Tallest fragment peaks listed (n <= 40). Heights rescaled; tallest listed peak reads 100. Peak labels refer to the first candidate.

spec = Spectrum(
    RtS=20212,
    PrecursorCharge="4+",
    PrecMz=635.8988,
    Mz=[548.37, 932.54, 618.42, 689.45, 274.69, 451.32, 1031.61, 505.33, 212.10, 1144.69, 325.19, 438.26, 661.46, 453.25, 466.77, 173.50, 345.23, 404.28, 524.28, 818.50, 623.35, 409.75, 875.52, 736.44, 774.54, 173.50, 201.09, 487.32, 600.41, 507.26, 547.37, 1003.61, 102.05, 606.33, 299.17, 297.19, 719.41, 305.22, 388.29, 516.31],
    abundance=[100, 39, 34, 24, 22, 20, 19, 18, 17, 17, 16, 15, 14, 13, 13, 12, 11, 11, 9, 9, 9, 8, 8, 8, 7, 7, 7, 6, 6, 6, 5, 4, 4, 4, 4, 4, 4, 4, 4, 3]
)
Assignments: [(451.32, "y1 +K[TMTpro]"), (548.37, "y2 +P"), (274.69, "y2^2+"), (661.46, "y3 +L"), (774.54, "y4 +L"), (404.28, "b1 +[TMTpro]-V"), (505.33, "b2 +T"), (618.42, "b3 +I"), (689.45, "b4 +A"), (818.50, "b5 +Q[Deamidated]"), (875.52, "b6 +G"), (932.54, "b7 +G"), (1031.61, "b8 +V"), (1144.69, "b9 +L"), (487.32, "b2-H2O"), (600.41, "b3-H2O"), (1003.61, "a8"), (201.09, "internal AQ[Deamidated]"), (212.10, "internal PN"), (299.17, "internal QAV"), (325.19, "internal LPN"), (453.25, "internal PNIQ"), (524.28, "internal PNIQA"), (623.35, "internal PNIQAV"), (305.22, "whole tag")]
Possible peptides:
* [TMTpro]-VTIAQ[Deamidated]GGVLPNIQAVLLPK[TMTpro]: 0.99
PTMs: a TMTpro tag on the N-terminus, deamidation on Q5 and a TMTpro tag on K19
Theoretical neutral mass: 2539.5598 Da
Backbone bonds with an ion: 13 of 18
Measured neutral mass: 2539.566 Da
Stretches of unproven order: P10-V15

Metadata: Sampled organism(s): Mus musculus. Proteins were subjected to digestion with trypsin. The peptide ions were fragmented by HCD; the mass spectrometer was Orbitrap Fusion.